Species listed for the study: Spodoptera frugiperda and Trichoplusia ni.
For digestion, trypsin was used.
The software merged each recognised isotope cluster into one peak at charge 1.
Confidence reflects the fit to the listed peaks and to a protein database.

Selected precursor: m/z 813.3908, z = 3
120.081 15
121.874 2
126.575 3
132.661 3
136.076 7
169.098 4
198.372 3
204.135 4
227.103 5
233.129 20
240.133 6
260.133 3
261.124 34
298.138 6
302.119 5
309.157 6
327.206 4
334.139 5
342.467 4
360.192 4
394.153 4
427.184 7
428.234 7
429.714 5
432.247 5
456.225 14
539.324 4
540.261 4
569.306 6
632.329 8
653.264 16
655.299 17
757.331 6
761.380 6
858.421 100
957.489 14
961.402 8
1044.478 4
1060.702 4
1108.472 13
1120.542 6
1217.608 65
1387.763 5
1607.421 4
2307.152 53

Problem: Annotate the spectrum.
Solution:
120.08	immonium F
136.08	immonium Y
204.14	y2+
227.10	int(PE)
233.13	int(PY-CO)
261.12	int(PY)
298.14	int(PEA)
302.12	int(PGM(+15.99))
309.16	int(PPN)
334.14	b3-H2O+
360.19	int(PYV)
427.18	int(PEAE)
429.71	y8++
432.25	y4+
456.23	int(PPNF)
569.31	int(PPNFL)
632.33	y6+
653.26	b6+
655.30	int(PEAELD)
761.38	y7+
858.42	y8+
957.49	y9+
961.40	b9+
1044.48	b10-CH4SO+
1108.47	b10+
1120.54	y10+
1217.61	y11+

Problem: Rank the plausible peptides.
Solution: YTSPGM(+15.99)PPNFLPYVPEAELDGK
Chance of being right: 0.99
Could also be: none found

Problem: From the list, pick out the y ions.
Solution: y2, y4, y6, y7, y8, y9, y10 and y11.